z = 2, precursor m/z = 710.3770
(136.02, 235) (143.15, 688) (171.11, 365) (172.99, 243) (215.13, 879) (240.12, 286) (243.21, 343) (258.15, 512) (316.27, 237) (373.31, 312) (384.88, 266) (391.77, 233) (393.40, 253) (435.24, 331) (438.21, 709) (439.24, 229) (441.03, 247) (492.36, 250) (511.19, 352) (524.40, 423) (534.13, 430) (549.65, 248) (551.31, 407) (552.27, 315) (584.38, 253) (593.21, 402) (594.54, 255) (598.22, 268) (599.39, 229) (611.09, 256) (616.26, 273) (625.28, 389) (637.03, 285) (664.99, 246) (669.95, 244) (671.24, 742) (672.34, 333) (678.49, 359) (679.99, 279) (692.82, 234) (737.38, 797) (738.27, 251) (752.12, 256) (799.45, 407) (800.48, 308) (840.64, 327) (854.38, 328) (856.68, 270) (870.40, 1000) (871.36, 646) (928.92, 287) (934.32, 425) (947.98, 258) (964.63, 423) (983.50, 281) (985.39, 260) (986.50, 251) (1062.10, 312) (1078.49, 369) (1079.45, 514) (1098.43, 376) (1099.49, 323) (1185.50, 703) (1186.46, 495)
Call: not identified
Observed mass: 1418.739 Da

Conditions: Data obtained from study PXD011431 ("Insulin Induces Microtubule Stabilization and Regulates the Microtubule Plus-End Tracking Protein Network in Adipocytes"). The study covers Rattus norvegicus and Mus musculus. Fragments were measured at unit resolution, so match them within 0.5 m/z.